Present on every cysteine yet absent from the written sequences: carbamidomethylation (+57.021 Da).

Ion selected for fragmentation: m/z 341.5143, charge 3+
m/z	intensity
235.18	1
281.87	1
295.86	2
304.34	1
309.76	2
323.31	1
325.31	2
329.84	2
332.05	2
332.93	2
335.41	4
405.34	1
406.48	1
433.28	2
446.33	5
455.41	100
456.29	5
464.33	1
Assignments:
455.41 y7++
295.86 b5++
446.33 y7-H2O++
First choice: IPHLEEER
Conf.: very strong
Other contenders: n/a
Elemental formula: C44H71N13O15; Theoretical neutral mass: 1021.5193 Da; Precursor error: +1.8 ppm; Bonds covered: 2 of 7; Measured neutral mass: 1021.521 Da; Stretches of unproven order: P2-E5, E6-R8

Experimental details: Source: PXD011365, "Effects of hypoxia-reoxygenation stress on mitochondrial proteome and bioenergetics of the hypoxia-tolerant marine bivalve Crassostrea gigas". The analysed material came from Magallana gigas. Sample conditions: material: gill mitochondria; extract: phosphoprotein-enriched mitochondrial proteins. The protease here was trypsin. Low-resolution MS/MS; allow 0.5 m/z on fragment masses.